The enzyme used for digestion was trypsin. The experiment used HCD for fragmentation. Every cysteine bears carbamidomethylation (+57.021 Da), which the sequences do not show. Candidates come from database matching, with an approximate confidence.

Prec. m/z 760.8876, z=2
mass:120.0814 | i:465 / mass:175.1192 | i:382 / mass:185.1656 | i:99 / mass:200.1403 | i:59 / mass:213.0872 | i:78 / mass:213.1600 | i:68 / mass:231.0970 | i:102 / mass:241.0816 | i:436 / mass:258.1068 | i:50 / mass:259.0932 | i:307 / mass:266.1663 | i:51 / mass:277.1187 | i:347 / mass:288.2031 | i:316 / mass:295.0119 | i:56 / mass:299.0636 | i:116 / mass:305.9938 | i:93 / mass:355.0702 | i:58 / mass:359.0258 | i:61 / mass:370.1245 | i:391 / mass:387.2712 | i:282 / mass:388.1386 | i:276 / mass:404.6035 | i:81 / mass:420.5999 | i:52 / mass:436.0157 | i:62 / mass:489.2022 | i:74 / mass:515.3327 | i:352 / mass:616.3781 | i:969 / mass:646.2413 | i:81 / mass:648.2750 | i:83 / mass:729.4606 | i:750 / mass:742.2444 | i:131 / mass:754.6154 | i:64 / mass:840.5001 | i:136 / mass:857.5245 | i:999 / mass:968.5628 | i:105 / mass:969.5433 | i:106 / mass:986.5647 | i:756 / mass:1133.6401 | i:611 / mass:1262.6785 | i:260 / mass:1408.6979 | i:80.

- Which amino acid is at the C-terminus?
  Arginine, i.e. R.

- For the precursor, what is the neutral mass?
  The calculation (m/z − 1.00728) × 2 returns 1519.761 Da.

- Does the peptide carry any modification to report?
  No, nothing to report.

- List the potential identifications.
  EEEFEQLTQVIR
Assignment confidence: 0.99

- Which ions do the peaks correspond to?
  175.1192 (y1) | 288.2031 (y2) | 387.2712 (y3) | 515.3327 (y4) | 616.3781 (y5) | 729.4606 (y6) | 857.5245 (y7) | 986.5647 (y8) | 1133.6401 (y9) | 1262.6785 (y10) | 259.0932 (b2) | 388.1386 (b3) | 840.5001 (y7-NH3) | 968.5628 (y8-H2O) | 969.5433 (y8-NH3) | 241.0816 (b2-H2O) | 370.1245 (b3-H2O) | 646.2413 (b5-H2O) | 231.0970 (a2) | 185.1656 (internal-VI-CO) | 213.1600 (internal-VI) | 258.1068 (internal-EQ) | 277.1187 (internal-EF) | 120.0814 (immonium F)

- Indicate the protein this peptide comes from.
  KICSTOR complex protein SZT2 (SZT2, Q5T011), residues 2327 to 2338.